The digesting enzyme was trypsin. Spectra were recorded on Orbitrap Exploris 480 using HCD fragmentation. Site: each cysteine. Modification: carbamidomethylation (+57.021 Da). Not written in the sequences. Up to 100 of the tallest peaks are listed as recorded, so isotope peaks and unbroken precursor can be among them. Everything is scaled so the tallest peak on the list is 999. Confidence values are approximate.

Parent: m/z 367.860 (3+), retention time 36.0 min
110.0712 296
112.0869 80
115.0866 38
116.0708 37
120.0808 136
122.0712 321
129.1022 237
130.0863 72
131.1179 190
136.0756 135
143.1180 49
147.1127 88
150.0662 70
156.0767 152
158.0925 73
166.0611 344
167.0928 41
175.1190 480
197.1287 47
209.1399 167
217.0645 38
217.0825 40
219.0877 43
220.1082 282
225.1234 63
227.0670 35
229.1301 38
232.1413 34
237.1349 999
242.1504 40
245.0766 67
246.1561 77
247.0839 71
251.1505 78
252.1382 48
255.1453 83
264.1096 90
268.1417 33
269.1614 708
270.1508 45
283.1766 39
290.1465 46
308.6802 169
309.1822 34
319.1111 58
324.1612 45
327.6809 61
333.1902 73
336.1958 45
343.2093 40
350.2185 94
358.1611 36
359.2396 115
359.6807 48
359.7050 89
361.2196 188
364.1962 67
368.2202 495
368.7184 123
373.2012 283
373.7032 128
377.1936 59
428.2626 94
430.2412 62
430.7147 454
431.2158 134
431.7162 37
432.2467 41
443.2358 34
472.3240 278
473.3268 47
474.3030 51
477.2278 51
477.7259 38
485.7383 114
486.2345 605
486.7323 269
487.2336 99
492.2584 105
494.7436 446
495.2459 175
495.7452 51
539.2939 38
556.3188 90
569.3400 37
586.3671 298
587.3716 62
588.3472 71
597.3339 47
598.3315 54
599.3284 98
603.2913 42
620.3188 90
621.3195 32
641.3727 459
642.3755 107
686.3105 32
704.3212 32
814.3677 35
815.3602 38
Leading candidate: LQDEIGRDR
Estimated probability: 99%
Other contenders: nothing close
PTMs: none
Molecular formula: C44H76N16O17
Bonds covered: 7 of 8
Measured neutral mass: 1100.558 Da
Peak annotations: imm(R-NH3) = 112.0869; y1-NH3 = 158.0925; y1 = 175.1190; b2-NH3 = 225.1234; b2 = 242.1504; y4(2+) = 252.1382; y2 = 290.1465; y5(2+) = 308.6802; y5(2+) 13C = 309.1822; int. DEI = 358.1611; y6-H2O(2+) = 364.1962; y6(2+) = 373.2012; y6(2+) 13C = 373.7032; y7(2+) = 430.7147; y7(2+) 13C = 431.2158; y7(2+) 13C2 = 431.7162; y8-H2O(2+) = 485.7383; y8(2+) = 494.7436; y8(2+) 13C = 495.2459; y8(2+) 13C2 = 495.7452; y5-NH3 = 599.3284